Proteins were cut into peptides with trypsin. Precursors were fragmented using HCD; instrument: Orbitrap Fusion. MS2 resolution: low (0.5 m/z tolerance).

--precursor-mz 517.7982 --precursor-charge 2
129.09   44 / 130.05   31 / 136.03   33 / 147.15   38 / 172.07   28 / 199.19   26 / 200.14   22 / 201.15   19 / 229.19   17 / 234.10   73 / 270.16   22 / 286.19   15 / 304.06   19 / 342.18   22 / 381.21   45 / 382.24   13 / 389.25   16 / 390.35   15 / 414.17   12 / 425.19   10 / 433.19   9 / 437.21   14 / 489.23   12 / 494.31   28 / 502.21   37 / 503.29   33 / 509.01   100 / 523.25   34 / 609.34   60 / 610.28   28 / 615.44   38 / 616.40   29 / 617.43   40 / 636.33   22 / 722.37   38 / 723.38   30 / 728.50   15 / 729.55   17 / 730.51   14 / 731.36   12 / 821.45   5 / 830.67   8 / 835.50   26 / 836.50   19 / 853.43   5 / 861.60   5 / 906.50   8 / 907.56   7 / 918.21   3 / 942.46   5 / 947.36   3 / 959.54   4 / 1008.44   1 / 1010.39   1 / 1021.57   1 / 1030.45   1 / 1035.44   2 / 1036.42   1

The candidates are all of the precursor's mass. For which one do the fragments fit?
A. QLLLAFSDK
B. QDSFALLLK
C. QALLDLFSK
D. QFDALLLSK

C, QALLDLFSK. The b and y ion matches total 2 for A, 2 for B, 9 for C and 3 for D.

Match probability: 99%
Explained peaks: 129.09 -> y1-18; 147.15 -> y1; 172.07 -> a2; 200.14 -> b2; 234.10 -> y2; 381.21 -> y3; 382.24 -> y3+i; 494.31 -> y4; 509.01 -> p-18(2+); 523.25 -> b5-18; 609.34 -> y5; 610.28 -> y5+i; 636.33 -> b6-18; 722.37 -> y6; 835.50 -> y7; 906.50 -> y8